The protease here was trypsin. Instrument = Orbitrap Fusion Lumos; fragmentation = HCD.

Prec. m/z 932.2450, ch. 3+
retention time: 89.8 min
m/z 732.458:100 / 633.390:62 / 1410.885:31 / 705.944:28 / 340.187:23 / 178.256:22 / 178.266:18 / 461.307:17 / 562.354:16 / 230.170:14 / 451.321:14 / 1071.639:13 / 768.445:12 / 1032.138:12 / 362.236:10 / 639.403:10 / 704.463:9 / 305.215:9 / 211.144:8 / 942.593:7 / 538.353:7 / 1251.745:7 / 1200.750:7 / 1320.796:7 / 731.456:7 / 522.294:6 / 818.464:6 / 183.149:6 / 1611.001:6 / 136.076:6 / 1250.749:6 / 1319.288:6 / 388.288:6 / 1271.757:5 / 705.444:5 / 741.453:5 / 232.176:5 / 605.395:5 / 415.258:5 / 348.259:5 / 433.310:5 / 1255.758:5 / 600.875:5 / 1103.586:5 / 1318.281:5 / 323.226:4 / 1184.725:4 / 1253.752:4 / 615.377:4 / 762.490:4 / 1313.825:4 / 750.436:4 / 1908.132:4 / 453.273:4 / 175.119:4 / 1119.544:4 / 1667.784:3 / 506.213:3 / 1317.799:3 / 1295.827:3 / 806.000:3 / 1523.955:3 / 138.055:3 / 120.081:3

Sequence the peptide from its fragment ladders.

At charge 3+, a precursor m/z of 932.2450 gives a neutral mass of 2793.713 Da.

y ions in order from the C-terminus, measured from water plus a proton (19.018):
y1 451.321: +432.303 = K(+304.21)
y2 538.353: +87.032 = S
y3 639.403: +101.050 = T
y4 768.445: +129.042 = E
y5 1200.750: +432.305 = K(+304.21)
y6 1313.825: +113.075 = L/I
y7 1410.885: +97.060 = P
y8 1523.955: +113.070 = L/I
y9 1611.001: +87.046 = S
From: last y ion; to: whole peptide (MH+); difference: 1183.72 = a gap that this step does not resolve

Series: b; read from: N-terminus; start: a proton (1.007):
b1 362.236: +361.229 = G with the terminal +304.21
b2 461.307: +99.071 = V
b3 562.354: +101.047 = T
b4 633.390: +71.036 = A
b5 732.458: +99.068 = V
b7 942.593: +210.135 = perhaps L/I + P (order unknown)
b8 1071.639: +129.046 = E
b9 1184.725: +113.086 = L/I
b10 1271.757: +87.032 = S

Partial sequence: (tmtpro)-GVTAV[210.135]ELSLPLK(tmtpro)ETSK(tmtpro). L stands for leucine or isoleucine, which have the same mass.

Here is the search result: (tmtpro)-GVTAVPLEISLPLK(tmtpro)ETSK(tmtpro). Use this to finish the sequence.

PL weighs 210.137, for the gap of 210.135.
The peptide's calculated mass is 2793.704 Da.

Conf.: very high, 99%
What each peak is: y1 (451.321); y2 (538.353); y3 (639.403); y4 (768.445); y5 (1200.750); y5(2+) (600.875); y6 (1313.825); y7 (1410.885); y7(2+) (705.944); y8 (1523.955); y8(2+) (762.490); y9 (1611.001); y9(2+) (806.000); y13(2+) (1032.138); b1 (362.236); b2 (461.307); b3 (562.354); b4 (633.390); b5 (732.458); b7 (942.593); b8 (1071.639); b9 (1184.725); b10 (1271.757); y4-18 (750.436); y6-18 (1295.827); b4-18 (615.377); b10-18 (1253.752); a2 (433.310); a4 (605.395); a5 (704.463); int PL-28 (183.149); int PL (211.144); int PLE (340.187); int PLEI (453.273); whole tag (305.215)